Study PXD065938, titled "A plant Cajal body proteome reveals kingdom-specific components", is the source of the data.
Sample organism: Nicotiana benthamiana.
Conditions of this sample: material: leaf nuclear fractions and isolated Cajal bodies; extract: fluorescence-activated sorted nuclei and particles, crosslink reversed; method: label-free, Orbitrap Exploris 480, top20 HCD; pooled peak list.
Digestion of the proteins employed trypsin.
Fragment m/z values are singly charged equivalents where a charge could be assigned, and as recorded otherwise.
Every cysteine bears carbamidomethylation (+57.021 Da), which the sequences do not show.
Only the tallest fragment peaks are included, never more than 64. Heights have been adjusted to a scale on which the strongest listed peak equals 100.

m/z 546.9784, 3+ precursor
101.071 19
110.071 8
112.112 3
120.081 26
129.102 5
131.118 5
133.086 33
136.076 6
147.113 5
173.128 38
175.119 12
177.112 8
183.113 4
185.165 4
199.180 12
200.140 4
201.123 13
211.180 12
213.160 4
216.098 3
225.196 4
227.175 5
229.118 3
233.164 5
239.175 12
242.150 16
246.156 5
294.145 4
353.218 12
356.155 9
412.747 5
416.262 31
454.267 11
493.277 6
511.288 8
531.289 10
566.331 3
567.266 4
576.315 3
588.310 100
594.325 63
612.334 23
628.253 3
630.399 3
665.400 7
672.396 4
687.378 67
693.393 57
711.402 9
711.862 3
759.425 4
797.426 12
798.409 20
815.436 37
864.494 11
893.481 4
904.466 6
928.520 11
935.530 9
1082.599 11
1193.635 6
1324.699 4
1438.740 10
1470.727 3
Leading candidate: [Delta:H(2)C(2)]-IVNTGTVLQVGDGIAR (highly likely)
Calculated mass: 1637.9101 Da; Precursor mass error: +2.0 ppm; Cleavages seen: 13 of 15; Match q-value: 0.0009; Neutral mass: 1637.913 Da
What each peak is: y6+ at 588.310 | y7+ at 687.378 | b6-H2O+ at 594.325 | b7-H2O+ at 693.393 | int TV-CO at 173.128 | y8+ at 815.436 | y4+ at 416.262 | b6+ at 612.334 | y8-NH3+ at 798.409 | Imm-Q at 101.071 | int LQ at 242.150 | int TV at 201.123 | b3+ at 353.218 | y8-H2O+ at 797.426 | a2+ at 211.180 | b2+ at 239.175 | y1+ at 175.119 | y9+ at 928.520 | b4+ at 454.267 | y5+ at 531.289 | b7+ at 711.402 | b5+ at 511.288 | b5-H2O+ at 493.277 | y2+ at 246.156 | int VL-CO at 185.165 | int TV-H2O at 183.113 | int VL at 213.160 | a1+ at 112.112 | int NT at 216.098